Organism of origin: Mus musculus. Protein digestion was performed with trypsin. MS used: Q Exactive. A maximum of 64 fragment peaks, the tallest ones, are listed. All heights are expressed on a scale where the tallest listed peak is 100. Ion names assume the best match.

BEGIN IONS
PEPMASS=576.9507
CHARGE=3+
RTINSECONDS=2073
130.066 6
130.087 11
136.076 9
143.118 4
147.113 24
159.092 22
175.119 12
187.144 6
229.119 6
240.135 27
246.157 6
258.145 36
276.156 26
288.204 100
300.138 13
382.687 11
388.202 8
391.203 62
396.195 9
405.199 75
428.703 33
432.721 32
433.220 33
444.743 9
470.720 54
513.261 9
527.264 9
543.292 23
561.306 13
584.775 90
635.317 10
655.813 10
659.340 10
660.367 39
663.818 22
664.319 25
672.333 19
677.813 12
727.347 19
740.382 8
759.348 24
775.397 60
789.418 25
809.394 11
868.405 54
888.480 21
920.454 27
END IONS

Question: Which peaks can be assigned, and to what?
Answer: [(147.113, "y1"), (276.156, "y2"), (561.306, "y4"), (789.418, "y6"), (920.454, "y7"), (543.292, "b4"), (672.333, "b5"), (809.394, "b6"), (405.199, "b6^2+"), (470.720, "b7^2+"), (527.264, "b8^2+"), (584.775, "b9^2+"), (677.813, "b10^2+"), (727.347, "b11^2+"), (130.087, "y1-NH3"), (258.145, "y2-H2O"), (130.066, "y2-NH3^2+"), (396.195, "b6-H2O^2+"), (229.119, "internal ID"), (159.092, "W immonium")]

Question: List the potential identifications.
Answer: RKEEEHMIDWVEK 99%

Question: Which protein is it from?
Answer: ATP synthase peripheral stalk subunit b, mitochondrial (Atp5pb, Q9CQQ7), residues 209 to 221.

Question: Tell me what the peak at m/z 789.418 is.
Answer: Peak at m/z 789.418, assigned y6: the last 6 residues (IDWVEK), charge 1+.

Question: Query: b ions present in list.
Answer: b4, b5, b6, b7, b8, b9, b10 and b11.